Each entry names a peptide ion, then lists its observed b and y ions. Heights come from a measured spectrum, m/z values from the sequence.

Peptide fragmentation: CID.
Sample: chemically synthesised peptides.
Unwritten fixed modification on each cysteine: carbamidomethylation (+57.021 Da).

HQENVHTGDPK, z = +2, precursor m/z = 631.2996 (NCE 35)
mass:244.166, intensity:35, annotation:y2
mass:266.125, intensity:1, annotation:b2
mass:373.172, intensity:1, annotation:b6++
mass:395.167, intensity:3, annotation:b3
mass:416.214, intensity:4, annotation:y4
mass:498.741, intensity:4, annotation:y9++
mass:509.720, intensity:8, annotation:b9++
mass:562.770, intensity:13, annotation:y10++
mass:608.279, intensity:10, annotation:b5
mass:654.321, intensity:1, annotation:y6
mass:745.338, intensity:6, annotation:b6
mass:867.432, intensity:2, annotation:y8
mass:996.474, intensity:6, annotation:y9
mass:1018.434, intensity:100, annotation:b9
mass:1124.533, intensity:3, annotation:y10

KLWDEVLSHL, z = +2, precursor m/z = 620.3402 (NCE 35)
mass:242.186, intensity:10, annotation:b2
mass:269.161, intensity:24, annotation:y2
mass:349.198, intensity:1, annotation:y6++
mass:356.193, intensity:26, annotation:y3
mass:386.205, intensity:1, annotation:b6++
mass:406.711, intensity:1, annotation:y7++
mass:428.266, intensity:9, annotation:b3
mass:469.277, intensity:22, annotation:y4
mass:486.263, intensity:1, annotation:b8++
mass:499.751, intensity:2, annotation:y8++
mass:543.293, intensity:44, annotation:b4
mass:554.793, intensity:100, annotation:b9++
mass:556.293, intensity:6, annotation:y9++
mass:568.345, intensity:18, annotation:y5
mass:672.335, intensity:6, annotation:b5
mass:697.388, intensity:45, annotation:y6
mass:771.404, intensity:15, annotation:b6
mass:812.415, intensity:30, annotation:y7
mass:884.488, intensity:34, annotation:b7
mass:971.520, intensity:50, annotation:b8
mass:998.494, intensity:81, annotation:y8
mass:1108.579, intensity:3, annotation:b9
mass:1111.578, intensity:44, annotation:y9

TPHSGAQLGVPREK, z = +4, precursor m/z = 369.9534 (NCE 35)
mass:144.757, intensity:1, annotation:y3+++
mass:147.113, intensity:4, annotation:y1
mass:168.587, intensity:1, annotation:b3++
mass:177.108, intensity:1, annotation:y4+++
mass:199.108, intensity:3, annotation:b2
mass:212.103, intensity:1, annotation:b4++
mass:216.632, intensity:1, annotation:y3++
mass:229.138, intensity:1, annotation:y6+++
mass:240.614, intensity:4, annotation:b5++
mass:265.158, intensity:24, annotation:y4++
mass:266.833, intensity:23, annotation:y7+++
mass:276.132, intensity:6, annotation:b6++
mass:276.155, intensity:6, annotation:y2
mass:309.519, intensity:8, annotation:y8+++
mass:314.692, intensity:4, annotation:y5++
mass:336.167, intensity:5, annotation:b3
mass:340.162, intensity:20, annotation:b7++
mass:343.203, intensity:90, annotation:y6++
mass:352.205, intensity:15, annotation:y10+++
mass:381.216, intensity:6, annotation:y11+++
mass:396.704, intensity:11, annotation:b8++
mass:399.745, intensity:100, annotation:y7++
mass:401.219, intensity:4, annotation:b12+++
mass:425.214, intensity:8, annotation:b9++
mass:426.902, intensity:20, annotation:y12+++
mass:432.257, intensity:4, annotation:y3
mass:444.234, intensity:7, annotation:b13+++
mass:459.253, intensity:73, annotation:y13+++
mass:463.775, intensity:16, annotation:y8++
mass:474.749, intensity:4, annotation:b10++
mass:480.220, intensity:2, annotation:b5
mass:499.293, intensity:5, annotation:y9++
mass:523.275, intensity:1, annotation:b11++
mass:527.804, intensity:3, annotation:y10++
mass:529.309, intensity:38, annotation:y4
mass:551.257, intensity:9, annotation:b6
mass:571.320, intensity:4, annotation:y11++
mass:601.325, intensity:1, annotation:b12++
mass:628.378, intensity:1, annotation:y5
mass:639.849, intensity:1, annotation:y12++
mass:679.316, intensity:12, annotation:b7
mass:685.399, intensity:2, annotation:y6
mass:798.483, intensity:1, annotation:y7
mass:849.421, intensity:1, annotation:b9

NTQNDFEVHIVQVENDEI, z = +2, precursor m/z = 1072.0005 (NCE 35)
mass:344.156, intensity:1, annotation:b3
mass:376.171, intensity:1, annotation:y3
mass:458.199, intensity:4, annotation:b4
mass:490.214, intensity:6, annotation:y4
mass:543.236, intensity:1, annotation:b9++
mass:573.226, intensity:6, annotation:b5
mass:598.301, intensity:1, annotation:y10++
mass:619.257, intensity:28, annotation:y5
mass:647.836, intensity:1, annotation:y11++
mass:649.312, intensity:1, annotation:b11++
mass:713.341, intensity:3, annotation:b12++
mass:718.325, intensity:18, annotation:y6
mass:720.295, intensity:3, annotation:b6
mass:762.876, intensity:4, annotation:b13++
mass:785.891, intensity:1, annotation:y13++
mass:827.397, intensity:7, annotation:b14++
mass:843.404, intensity:1, annotation:y14++
mass:846.384, intensity:29, annotation:y7
mass:849.337, intensity:4, annotation:b7
mass:884.418, intensity:7, annotation:b15++
mass:900.426, intensity:1, annotation:y15++
mass:941.932, intensity:27, annotation:b16++
mass:945.452, intensity:12, annotation:y8
mass:948.406, intensity:7, annotation:b8
mass:964.455, intensity:11, annotation:y16++
mass:1006.453, intensity:59, annotation:b17++
mass:1014.979, intensity:6, annotation:y17++
mass:1058.536, intensity:1, annotation:y9
mass:1085.465, intensity:5, annotation:b9
mass:1195.595, intensity:17, annotation:y10
mass:1198.549, intensity:19, annotation:b10
mass:1294.664, intensity:15, annotation:y11
mass:1297.617, intensity:58, annotation:b11
mass:1423.706, intensity:10, annotation:y12
mass:1425.676, intensity:42, annotation:b12
mass:1524.744, intensity:100, annotation:b13
mass:1570.775, intensity:10, annotation:y13
mass:1653.787, intensity:27, annotation:b14
mass:1685.802, intensity:4, annotation:y14
mass:1767.830, intensity:2, annotation:b15
mass:1799.845, intensity:5, annotation:y15
mass:1882.857, intensity:1, annotation:b16

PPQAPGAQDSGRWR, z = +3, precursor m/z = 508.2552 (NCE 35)
mass:175.119, intensity:3, annotation:y1
mass:181.103, intensity:1, annotation:y2++
mass:195.113, intensity:3, annotation:b2
mass:259.153, intensity:1, annotation:y3++
mass:287.664, intensity:1, annotation:y4++
mass:323.171, intensity:10, annotation:b3
mass:331.180, intensity:97, annotation:y5++
mass:361.198, intensity:5, annotation:y2
mass:388.694, intensity:4, annotation:y6++
mass:394.208, intensity:11, annotation:b4
mass:488.241, intensity:5, annotation:y8++
mass:491.261, intensity:6, annotation:b5
mass:516.752, intensity:7, annotation:y9++
mass:517.299, intensity:3, annotation:y3
mass:548.283, intensity:6, annotation:b6
mass:565.279, intensity:69, annotation:y10++
mass:574.321, intensity:2, annotation:y4
mass:581.784, intensity:5, annotation:b12++
mass:600.797, intensity:51, annotation:y11++
mass:619.320, intensity:4, annotation:b7
mass:661.353, intensity:13, annotation:y5
mass:664.826, intensity:48, annotation:y12++
mass:674.823, intensity:3, annotation:b13++
mass:713.353, intensity:100, annotation:y13++
mass:747.378, intensity:2, annotation:b8
mass:776.380, intensity:1, annotation:y6
mass:862.405, intensity:22, annotation:b9
mass:904.438, intensity:1, annotation:y7
mass:949.437, intensity:1, annotation:b10
mass:1006.459, intensity:1, annotation:b11
mass:1032.497, intensity:1, annotation:y9
mass:1129.550, intensity:1, annotation:y10
mass:1200.587, intensity:1, annotation:y11

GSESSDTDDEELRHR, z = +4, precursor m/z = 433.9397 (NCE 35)
mass:145.061, intensity:23, annotation:b2
mass:156.765, intensity:1, annotation:y3+++
mass:175.119, intensity:4, annotation:y1
mass:194.459, intensity:1, annotation:y4+++
mass:237.473, intensity:1, annotation:y5+++
mass:274.103, intensity:8, annotation:b3
mass:280.488, intensity:1, annotation:y6+++
mass:291.185, intensity:12, annotation:y4++
mass:312.178, intensity:1, annotation:y2
mass:318.830, intensity:25, annotation:y7+++
mass:355.706, intensity:7, annotation:y5++
mass:357.172, intensity:28, annotation:y8+++
mass:361.135, intensity:10, annotation:b4
mass:390.855, intensity:76, annotation:y9+++
mass:420.228, intensity:72, annotation:y6++
mass:429.197, intensity:1, annotation:y10+++
mass:448.167, intensity:4, annotation:b5
mass:458.208, intensity:14, annotation:y11+++
mass:468.279, intensity:1, annotation:y3
mass:477.741, intensity:75, annotation:y7++
mass:487.218, intensity:40, annotation:y12+++
mass:520.213, intensity:11, annotation:b14+++
mass:530.233, intensity:75, annotation:y13+++
mass:535.255, intensity:100, annotation:y8++
mass:559.243, intensity:1, annotation:y14+++
mass:563.194, intensity:23, annotation:b6
mass:581.363, intensity:2, annotation:y4
mass:585.779, intensity:63, annotation:y9++
mass:643.292, intensity:10, annotation:y10++
mass:664.242, intensity:3, annotation:b7
mass:686.808, intensity:3, annotation:y11++
mass:710.406, intensity:1, annotation:y5
mass:711.287, intensity:1, annotation:b13++
mass:730.324, intensity:1, annotation:y12++
mass:779.269, intensity:1, annotation:b8
mass:839.448, intensity:1, annotation:y6
mass:894.296, intensity:1, annotation:b9
mass:954.475, intensity:1, annotation:y7